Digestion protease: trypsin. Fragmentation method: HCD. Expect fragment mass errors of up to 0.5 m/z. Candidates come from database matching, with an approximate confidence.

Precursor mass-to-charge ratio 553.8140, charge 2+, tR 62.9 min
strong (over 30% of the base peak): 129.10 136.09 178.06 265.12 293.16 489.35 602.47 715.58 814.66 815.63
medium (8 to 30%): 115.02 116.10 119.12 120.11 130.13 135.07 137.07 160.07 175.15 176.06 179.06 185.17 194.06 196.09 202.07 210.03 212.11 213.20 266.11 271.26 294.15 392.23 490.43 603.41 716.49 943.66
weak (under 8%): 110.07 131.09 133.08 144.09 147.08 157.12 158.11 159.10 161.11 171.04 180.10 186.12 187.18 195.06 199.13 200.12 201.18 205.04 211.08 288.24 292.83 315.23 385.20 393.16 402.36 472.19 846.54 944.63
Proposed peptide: YEVLISNLR
P(correct): 99%
Precursor error: +0.3 ppm
Share of listed intensity explained: 49%
Bond coverage: 8 of 8
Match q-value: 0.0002
Measured neutral mass: 1105.613 Da
Fragment annotation: 814.66 is y7, 293.16 is b2, 265.12 is a2, 602.47 is y5, 715.58 is y6, 489.35 is y4, 815.63 is y7 isotope, 175.15 is y1, 603.41 is y5 isotope, 716.49 is y6 isotope, 943.66 is y8, 490.43 is y4 isotope, 392.23 is b3, 271.26 is y2-NH3, 944.63 is y8 isotope, 288.24 is y2, 157.12 is y1-H2O, 402.36 is y3